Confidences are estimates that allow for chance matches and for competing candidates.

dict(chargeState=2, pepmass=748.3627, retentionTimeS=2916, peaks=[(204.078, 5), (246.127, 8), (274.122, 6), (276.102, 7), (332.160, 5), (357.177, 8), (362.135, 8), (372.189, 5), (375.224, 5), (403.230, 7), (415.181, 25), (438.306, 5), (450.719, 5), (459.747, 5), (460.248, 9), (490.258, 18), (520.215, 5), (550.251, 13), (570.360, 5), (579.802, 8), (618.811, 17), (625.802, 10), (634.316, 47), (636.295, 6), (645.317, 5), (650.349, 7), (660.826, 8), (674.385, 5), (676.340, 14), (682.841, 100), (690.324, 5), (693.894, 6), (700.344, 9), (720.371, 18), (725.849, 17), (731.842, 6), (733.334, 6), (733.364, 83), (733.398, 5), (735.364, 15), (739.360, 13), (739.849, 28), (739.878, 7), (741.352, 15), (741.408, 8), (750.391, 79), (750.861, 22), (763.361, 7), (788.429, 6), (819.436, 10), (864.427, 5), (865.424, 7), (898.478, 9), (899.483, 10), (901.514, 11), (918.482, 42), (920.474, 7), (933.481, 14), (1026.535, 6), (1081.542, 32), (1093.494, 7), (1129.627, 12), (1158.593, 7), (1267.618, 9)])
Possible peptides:
1. MPWYK[Carbamidomethyl]GWSVER (90%)
Explained intensity: 50% | Bonds covered: 8 of 10 | Neutral mass: 1494.711 Da
Annotated peaks:
- 403.230: y3
- 415.181: b3
- 459.747: y7(2+)
- 490.258: y4
- 625.802: y9-NH3(2+)
- 634.316: y9(2+)
- 676.340: y5
- 682.841: y10(2+)
- 733.364: y6
- 735.364: a5
- 739.360: parent-H2O(2+)
- 739.849: parent-NH3(2+)
- 763.361: b5
- 918.482: y7
- 1081.542: y8
- 1093.494: b8
- 1267.618: y9

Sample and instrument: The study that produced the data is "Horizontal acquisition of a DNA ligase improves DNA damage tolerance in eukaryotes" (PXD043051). The sample was obtained from Adineta vaga. The sample: material: whole animal soluble protein extract. Digestion was done with trypsin. The experiment used timsTOF Pro as its mass spectrometer.